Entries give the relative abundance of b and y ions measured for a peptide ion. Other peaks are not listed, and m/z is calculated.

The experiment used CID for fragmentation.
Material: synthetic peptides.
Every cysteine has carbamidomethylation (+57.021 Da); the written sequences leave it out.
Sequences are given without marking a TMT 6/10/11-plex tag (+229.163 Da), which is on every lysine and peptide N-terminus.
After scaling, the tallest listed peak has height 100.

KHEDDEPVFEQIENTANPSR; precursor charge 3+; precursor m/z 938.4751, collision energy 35
359.2037 15 y3
362.7471 4 b2++
427.2684 6 b3++
444.7121 2 y8++
473.2467 11 y4
484.7819 39 b4++
542.2954 82 b5++
544.2838 10 y5
565.2834 13 y10++
587.4281 7 b1
606.8167 46 b6++
629.8047 2 y11++
645.3315 11 y6
655.3431 15 b7++
703.3389 2 y12++
704.8773 55 b8++
724.4870 3 b2
759.3744 25 y7
778.4115 28 b9++
801.3995 6 y14++
842.9328 87 b10++
853.5296 6 b3
865.9208 3 y15++
888.4170 60 y8
906.9620 100 b11++
923.4343 6 y16++
963.5041 21 b12++
968.5566 7 b4
1001.5010 25 y9
1028.0254 17 b13++
1045.4691 1 y18++
1083.5835 17 b5
1085.0469 12 b14++
1113.9985 5 y19++
1129.5596 19 y10
1135.5707 4 b15++
1171.0892 5 b16++
1212.6261 23 b6
1228.1107 45 b17++
1258.6022 16 y11
1276.6371 2 b18++
1309.6788 1 b7
1320.1531 6 b19++
1405.6707 17 y12
1408.7473 6 b8
1504.7390 2 y13
1555.8157 1 b9
1601.7919 13 y14
1684.8583 2 b10
1730.8344 10 y15
1845.8613 4 y16
1960.8883 1 y17

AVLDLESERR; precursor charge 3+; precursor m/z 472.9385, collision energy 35
166.1137 12 y2++
175.1190 4 y1
230.6350 2 y3++
274.1510 12 y4++
301.2073 1 b1
331.2201 4 y2
338.6723 1 y5++
395.2143 100 y6++
400.2757 4 b2
513.3598 3 b3
547.2947 2 y4
558.8040 1 y9++
621.8482 6 b9++
628.3867 54 b4
741.4708 3 b5
870.5134 3 b6
1086.5880 5 b8

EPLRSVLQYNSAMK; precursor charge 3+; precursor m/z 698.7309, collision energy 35
359.2128 14 b1
363.2290 3 b4++
376.2757 18 y1
406.7450 2 b5++
456.2656 3 b2
507.3162 15 y2
512.8213 4 b7++
535.7787 1 y7++
576.8505 12 b8++
578.3533 16 y3
592.3207 2 y8++
658.3822 15 b9++
665.3854 100 y4
685.3710 4 y10++
715.4037 26 b10++
725.4507 2 b4
758.9197 20 b11++
763.4216 4 y11++
779.4283 14 y5
794.4382 17 b12++
812.4828 3 b5
819.9636 2 y12++
859.9585 11 b13++
868.4899 64 y13++
911.5512 4 b6
942.4916 10 y6
1024.6353 3 b7
1070.5502 2 y7
1152.6938 4 b8
1183.6343 2 y8
1282.7026 1 y9
1369.7347 1 y10

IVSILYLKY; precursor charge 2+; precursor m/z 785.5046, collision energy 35
343.2543 22 b1
408.2469 1 y4++
442.3227 14 b2
464.7889 5 y5++
529.3547 20 b3
539.3391 24 y2
614.3812 5 y8++
642.4388 22 b4
652.4232 20 y3
694.9677 100 b8++
755.5228 33 b5
815.4865 36 y4
918.5862 21 b6
928.5705 35 y5
1031.6703 14 b7
1041.6545 12 y6
1128.6866 34 y7
1227.7550 33 y8

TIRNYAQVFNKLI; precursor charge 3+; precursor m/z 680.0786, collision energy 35
300.7052 10 b3++
331.2179 12 b1
357.7266 10 b4++
358.7470 19 y4++
432.2812 4 y5++
439.2583 8 b5++
444.3019 10 b2
474.7769 15 b6++
481.8155 4 y6++
538.8062 100 b7++
545.8447 19 y7++
581.3633 12 y8++
588.3403 60 b8++
600.4031 15 b3
602.4438 29 y3
661.8746 31 b9++
662.8950 42 y9++
714.4460 4 b4
716.4868 58 y4
718.8960 27 b10++
719.9164 33 y10++
797.9670 10 y11++
854.5090 19 y12++
863.5552 75 y5
877.5093 15 b5
897.5250 15 b11++
948.5464 15 b6
954.0670 2 b12++
962.6236 23 y6
1076.6050 15 b7
1090.6823 8 y7
1161.7194 2 y8
1175.6735 10 b8
1322.7418 4 b9
1324.7826 4 y9
1436.7848 2 b10
1438.8256 2 y10

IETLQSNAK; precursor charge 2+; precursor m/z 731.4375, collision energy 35
343.2543 51 b1
376.2757 71 y1
445.2689 6 y6++
447.3128 31 y2
472.2969 78 b2
560.3140 6 y8++
561.3558 35 y3
573.3445 57 b3
648.3878 98 y4
686.4286 75 b4
776.4464 71 y5
814.4872 61 b5
889.5305 49 y6
901.5192 31 b6
990.5781 92 y7
1015.5621 25 b7
1086.5992 45 b8
1119.6207 100 y8